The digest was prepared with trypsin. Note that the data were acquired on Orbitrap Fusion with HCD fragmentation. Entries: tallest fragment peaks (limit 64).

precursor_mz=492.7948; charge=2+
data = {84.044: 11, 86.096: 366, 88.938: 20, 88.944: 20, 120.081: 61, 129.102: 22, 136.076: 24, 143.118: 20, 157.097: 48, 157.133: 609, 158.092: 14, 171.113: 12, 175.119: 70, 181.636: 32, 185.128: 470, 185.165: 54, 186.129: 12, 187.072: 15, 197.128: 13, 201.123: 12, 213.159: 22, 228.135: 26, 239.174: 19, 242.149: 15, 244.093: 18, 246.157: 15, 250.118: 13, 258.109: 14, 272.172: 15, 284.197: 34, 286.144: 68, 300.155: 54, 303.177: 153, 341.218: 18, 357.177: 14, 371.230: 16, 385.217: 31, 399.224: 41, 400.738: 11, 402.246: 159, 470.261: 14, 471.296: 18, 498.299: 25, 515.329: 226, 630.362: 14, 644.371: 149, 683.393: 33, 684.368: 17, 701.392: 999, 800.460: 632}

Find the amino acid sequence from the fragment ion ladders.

The precursor ion at m/z 492.7948 carries charge 2+, so its neutral mass is 983.575 Da.

With water plus a proton (19.018) as the starting point, the y ladder from the C-terminus reads:
y1 175.119: +156.101 = R
y2 246.157: +71.038 = A
y3 303.177: +57.020 = G
y4 402.246: +99.069 = V
y5 515.329: +113.083 = L/I
y6 644.371: +129.042 = E
y7 701.392: +57.021 = G
y8 800.460: +99.068 = V
Step from the last y ion to MH+: 184.12 = a gap (could be A + L/I, in either order)

b series, reading in from the N-terminus, initial value a proton (1.007):
b2 185.128: +184.121 = a gap (could be A + L/I, in either order)
b3 284.197: +99.069 = V
b4 341.218: +57.021 = G
b5 470.261: +129.043 = E

Partial sequence: [gap 184.121]VGELVGAR. L = Leu or Ile.

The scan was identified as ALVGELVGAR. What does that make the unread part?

The gap of 184.121 is AL, calculated 184.121.
Peptide mass: 983.576 Da (calculated).

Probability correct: 99%
What each peak is: 84.044 Imm-E-H2O, 86.096 Imm-L/I, 129.102 internal VG-CO, 157.097 internal VG, 157.133 a2, 158.092 y1-NH3, 175.119 y1, 185.128 b2, 185.165 internal LV-CO, 187.072 internal GE, 213.159 internal LV, 228.135 internal VGA, 246.157 y2, 284.197 b3, 300.155 internal GEL, 303.177 y3, 341.218 b4, 385.217 y4-NH3, 399.224 internal LVGE, 400.738 y8++, 402.246 y4, 470.261 b5, 498.299 y5-NH3, 515.329 y5, 644.371 y6, 684.368 y7-NH3, 701.392 y7, 800.460 y8